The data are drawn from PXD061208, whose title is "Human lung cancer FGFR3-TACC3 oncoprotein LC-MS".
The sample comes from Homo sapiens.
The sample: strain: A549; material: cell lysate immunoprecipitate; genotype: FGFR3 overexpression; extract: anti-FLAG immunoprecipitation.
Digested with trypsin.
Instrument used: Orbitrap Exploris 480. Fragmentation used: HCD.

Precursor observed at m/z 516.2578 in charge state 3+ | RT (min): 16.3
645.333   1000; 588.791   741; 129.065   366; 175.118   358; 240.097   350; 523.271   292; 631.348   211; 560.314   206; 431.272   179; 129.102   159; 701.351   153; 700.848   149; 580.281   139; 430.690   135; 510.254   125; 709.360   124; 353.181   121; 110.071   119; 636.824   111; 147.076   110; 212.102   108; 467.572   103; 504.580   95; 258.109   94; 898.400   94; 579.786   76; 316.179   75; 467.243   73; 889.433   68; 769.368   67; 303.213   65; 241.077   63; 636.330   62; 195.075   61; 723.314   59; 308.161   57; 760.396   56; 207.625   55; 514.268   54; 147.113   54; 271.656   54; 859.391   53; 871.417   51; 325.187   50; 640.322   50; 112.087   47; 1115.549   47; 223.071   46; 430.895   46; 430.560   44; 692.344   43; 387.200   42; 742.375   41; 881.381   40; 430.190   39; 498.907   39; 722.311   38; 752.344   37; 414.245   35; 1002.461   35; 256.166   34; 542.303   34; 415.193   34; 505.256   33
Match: EQLMREEAEQKR
Confidence in the match: 99%
Modifications: none | Species: Homo sapiens | Measured neutral mass: 1545.752 Da | Residues the ladder does not order: none
Labelled peaks: 112.087 (Imm-R-NH3) | 175.118 (y_1) | 207.625 (y_3-NH3 2+) | 240.097 (b_2-H2O) | 241.077 (b_2-NH3) | 258.109 (b_2) | 271.656 (y_4-H2O 2+) | 303.213 (y_2) | 316.179 (y_5 2+) | 353.181 (b_3-H2O) | 414.245 (y_3-NH3) | 415.193 (internal-REE) | 430.560 (y_10 3+) | 430.895 (y_10 3+ iso1) | 431.272 (y_3) | 510.254 (precursor-H2O 3+) | 514.268 (y_8-H2O 2+) | 523.271 (y_8 2+) | 542.303 (y_4-H2O) | 560.314 (y_4) | 579.786 (y_9-H2O 2+) | 580.281 (y_9-NH3 2+) | 588.791 (y_9 2+) | 631.348 (y_5) | 636.330 (y_10-H2O 2+) | 636.824 (y_10-NH3 2+) | 640.322 (b_5-H2O) | 645.333 (y_10 2+) | 700.848 (y_11-NH3 2+) | 701.351 (y_11-NH3 2+ iso1) | 709.360 (y_11 2+) | 742.375 (y_6-H2O) | 760.396 (y_6) | 769.368 (b_6-H2O) | 871.417 (y_7-H2O) | 889.433 (y_7) | 898.400 (b_7-H2O)